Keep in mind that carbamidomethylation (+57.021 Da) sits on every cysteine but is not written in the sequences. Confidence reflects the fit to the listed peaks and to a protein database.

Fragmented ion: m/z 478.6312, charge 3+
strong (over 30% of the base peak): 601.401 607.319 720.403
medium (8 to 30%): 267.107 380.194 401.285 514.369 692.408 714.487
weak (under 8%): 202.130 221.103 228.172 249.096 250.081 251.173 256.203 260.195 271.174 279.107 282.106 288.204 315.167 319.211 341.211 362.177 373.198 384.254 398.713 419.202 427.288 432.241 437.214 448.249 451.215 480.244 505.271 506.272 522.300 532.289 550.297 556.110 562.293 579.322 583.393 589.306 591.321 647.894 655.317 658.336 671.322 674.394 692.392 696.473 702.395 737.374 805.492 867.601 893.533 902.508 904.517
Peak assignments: 288.204: y2 +LR, 401.285: y3 +L, 514.369: y4 +L, 601.401: y5 +S, 714.487: y6 +L, 267.107: b2 +EH, 380.194: b3 +I, 437.214: b4 +G, 550.297: b5 +I, 607.319: b6 +G, 720.403: b7 +L, 271.174: y2-NH3, 384.254: y3-NH3, 583.393: y5-H2O, 696.473: y6-H2O, 249.096: b2-H2O, 362.177: b3-H2O, 419.202: b4-H2O, 532.289: b5-H2O, 589.306: b6-H2O, 702.395: b7-H2O, 902.508: b9-H2O, 522.300: a5, 579.322: a6, 692.408: a7, 427.288: LLSL internal
Putative IDs:
1) EHIGIGLLSLLLR | 99%
Mods: none
Formula: C66H116N18O17
Theoretical neutral mass: 1432.8766 Da
Error: -3.4 ppm
Share of listed intensity explained: 83%
Cleavages seen: 10 of 12
Protein: Proteasome activator complex subunit 4 (Psme4, Q5SSW2)
Residues: 1164-1176
Cleavage: one end was not made by the enzyme
Order not shown by the fragments: E1-H2, L12-R13

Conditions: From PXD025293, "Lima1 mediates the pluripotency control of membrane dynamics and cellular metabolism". Sample origin: Mus musculus. The sample: treatment: proximity-dependent biotinylation of Lima1 interactors; extract: anti-biotin antibody enrichment of biotinylated peptides. Proteins were digested with trypsin. Which instrument? timsTOF Pro. Multiply charged fragments may be listed at their singly charged m/z, since the data were charge-deconvoluted.